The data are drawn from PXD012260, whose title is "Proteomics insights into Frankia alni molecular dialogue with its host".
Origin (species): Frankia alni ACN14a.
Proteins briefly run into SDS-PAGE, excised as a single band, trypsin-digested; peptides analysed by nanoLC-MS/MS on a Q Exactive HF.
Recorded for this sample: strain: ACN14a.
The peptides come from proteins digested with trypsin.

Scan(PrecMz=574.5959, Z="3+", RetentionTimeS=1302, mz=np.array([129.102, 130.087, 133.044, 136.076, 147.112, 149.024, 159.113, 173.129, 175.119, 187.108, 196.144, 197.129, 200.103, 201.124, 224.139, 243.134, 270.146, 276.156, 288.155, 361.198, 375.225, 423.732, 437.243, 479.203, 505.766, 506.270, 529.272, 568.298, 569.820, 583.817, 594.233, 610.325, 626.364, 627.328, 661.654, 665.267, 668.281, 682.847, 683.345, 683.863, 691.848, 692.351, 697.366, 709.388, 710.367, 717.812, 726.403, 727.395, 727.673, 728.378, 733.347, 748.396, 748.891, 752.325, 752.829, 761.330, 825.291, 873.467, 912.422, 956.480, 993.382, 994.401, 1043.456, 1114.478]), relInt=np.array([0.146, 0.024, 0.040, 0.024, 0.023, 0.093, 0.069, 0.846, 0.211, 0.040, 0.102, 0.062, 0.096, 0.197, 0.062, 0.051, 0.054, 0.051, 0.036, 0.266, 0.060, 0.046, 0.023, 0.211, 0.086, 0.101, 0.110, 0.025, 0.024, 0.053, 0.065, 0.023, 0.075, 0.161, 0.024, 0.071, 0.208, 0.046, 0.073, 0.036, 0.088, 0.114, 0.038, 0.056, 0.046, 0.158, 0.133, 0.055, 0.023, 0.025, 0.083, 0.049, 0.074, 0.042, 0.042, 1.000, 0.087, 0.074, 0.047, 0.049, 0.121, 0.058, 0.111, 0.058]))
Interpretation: SLSVARDPAC[Carbamidomethyl]ADC[Carbamidomethyl]GSR [99%]
Modifications: carbamidomethylation on C10 and carbamidomethylation on C13
Mass error: +2.2 ppm
Share of listed intensity explained: 53%
Backbone bonds with an ion: 9 of 15
From protein: Protein hesA (hesA2, Q0RBW5)
Residues: 225-240
Protein's organism: Frankia alni
Observed mass: 1720.766 Da
Fragment assignments: [(133.044, "imm C(cam)"), (159.113, "internal SV-CO"), (173.129, "a2"), (175.119, "y1"), (187.108, "internal SV"), (201.124, "b2"), (270.146, "b3-H2O"), (288.155, "b3"), (479.203, "y4"), (594.233, "y5"), (665.267, "y6"), (668.281, "y12++"), (717.812, "y13++"), (752.325, "y14-H2O++"), (752.829, "y14-H2O++ M+1"), (761.330, "y14++"), (825.291, "y7"), (993.382, "y9")]